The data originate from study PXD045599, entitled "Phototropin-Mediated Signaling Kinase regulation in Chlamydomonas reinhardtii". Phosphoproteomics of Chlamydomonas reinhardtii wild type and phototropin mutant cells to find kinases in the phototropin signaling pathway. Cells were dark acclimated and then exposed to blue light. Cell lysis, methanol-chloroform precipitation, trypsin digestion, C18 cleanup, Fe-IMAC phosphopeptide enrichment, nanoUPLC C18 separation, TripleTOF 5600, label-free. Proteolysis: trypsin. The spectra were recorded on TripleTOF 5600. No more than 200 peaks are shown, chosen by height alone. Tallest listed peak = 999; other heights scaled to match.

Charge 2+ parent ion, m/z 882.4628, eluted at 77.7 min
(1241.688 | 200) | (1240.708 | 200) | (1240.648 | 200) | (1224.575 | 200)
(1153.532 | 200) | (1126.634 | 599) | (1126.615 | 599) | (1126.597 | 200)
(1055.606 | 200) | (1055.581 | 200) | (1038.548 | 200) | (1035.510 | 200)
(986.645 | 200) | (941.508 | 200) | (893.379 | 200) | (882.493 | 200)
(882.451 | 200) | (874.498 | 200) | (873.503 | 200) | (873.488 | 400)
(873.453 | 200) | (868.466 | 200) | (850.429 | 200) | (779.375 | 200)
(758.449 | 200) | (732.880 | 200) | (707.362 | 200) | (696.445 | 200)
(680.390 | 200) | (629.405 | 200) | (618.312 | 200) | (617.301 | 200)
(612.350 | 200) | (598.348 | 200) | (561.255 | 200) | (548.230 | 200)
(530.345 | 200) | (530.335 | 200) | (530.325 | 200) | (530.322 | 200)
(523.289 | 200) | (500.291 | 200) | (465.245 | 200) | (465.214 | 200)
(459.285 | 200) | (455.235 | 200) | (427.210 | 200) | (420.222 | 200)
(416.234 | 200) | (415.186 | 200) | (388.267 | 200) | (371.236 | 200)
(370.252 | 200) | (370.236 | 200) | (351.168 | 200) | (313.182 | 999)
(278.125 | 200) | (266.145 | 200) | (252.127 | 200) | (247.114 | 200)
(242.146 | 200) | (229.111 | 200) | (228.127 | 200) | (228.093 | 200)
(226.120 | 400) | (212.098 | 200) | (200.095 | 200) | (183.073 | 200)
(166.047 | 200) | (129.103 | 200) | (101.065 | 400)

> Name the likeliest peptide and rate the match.
IAQLNAS[Phospho]IDEVAAQLK (confidence 99%)

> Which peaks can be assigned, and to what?
int. VAA = 242.146, b3 = 313.182, y4 = 459.285, b5-NH3 = 523.289, y5 = 530.325, y6 = 629.405, y7 = 758.449, y8 = 873.453, y10-H3PO4 = 1055.581, y11-H3PO4 = 1126.615, y10 = 1153.532, y11 = 1224.575, y12-H3PO4 = 1240.648

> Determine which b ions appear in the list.
b3.

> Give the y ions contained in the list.
y4, y5, y6, y7, y8, y10 and y11.

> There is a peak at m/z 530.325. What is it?
Peak at m/z 530.325, assigned y5: the last 5 residues (AAQLK), charge 1+.

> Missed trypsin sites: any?
No site was missed.